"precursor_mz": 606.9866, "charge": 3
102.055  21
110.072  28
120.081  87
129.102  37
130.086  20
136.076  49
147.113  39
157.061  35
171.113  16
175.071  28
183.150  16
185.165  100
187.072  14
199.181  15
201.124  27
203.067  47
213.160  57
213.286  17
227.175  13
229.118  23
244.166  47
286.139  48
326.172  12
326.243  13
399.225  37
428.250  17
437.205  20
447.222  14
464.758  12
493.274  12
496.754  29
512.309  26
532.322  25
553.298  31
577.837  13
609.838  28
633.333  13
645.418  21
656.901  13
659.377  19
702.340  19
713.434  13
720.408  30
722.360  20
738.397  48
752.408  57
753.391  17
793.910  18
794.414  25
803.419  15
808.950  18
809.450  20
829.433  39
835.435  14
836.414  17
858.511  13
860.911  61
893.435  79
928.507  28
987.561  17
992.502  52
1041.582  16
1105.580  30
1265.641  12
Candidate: SDIGEVILVGGM(ox)TRMPK (0.60); alternatively SDIGEVILVGGMTRM(ox)PK (0.40)
Source protein: Stress-70 protein, mitochondrial (Hspa9, P38647)
Position in protein: 378-394
Organism: Mus musculus
Neutral mass: 1817.938 Da
Fragment assignments under the best match: 102.055 [immonium E], 129.102 [y1-H2O], 130.086 [y1-NH3], 147.113 [y1], 175.071 [a2], 203.067 [b2], 244.166 [y2], 286.139 [internal DIG], 326.243 [internal VIL], 399.225 [internal IGEV], 447.222 [y8^2], 464.758 [y9-CH4SO^2], 496.754 [y9^2], 553.298 [y10^2], 577.837 [y11-CH4SO^2], 609.838 [y11^2], 659.377 [y12^2], 720.408 [y14-CH4SO^2], 752.408 [y14^2], 808.950 [y15^2], 809.450 [b8-H2O], 829.433 [y8-CH4SO], 836.414 [y7], 893.435 [y8], 928.507 [y9-CH4SO], 992.502 [y9], 1105.580 [y10]

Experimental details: The biological source of the sample is Mus musculus. Experimental condition: strain: C57BL/10J; extract: SDS lysate, MED FASP LysC and trypsin digest. For digestion, trypsin was used. Recorded with HCD fragmentation (instrument: Q Exactive HF).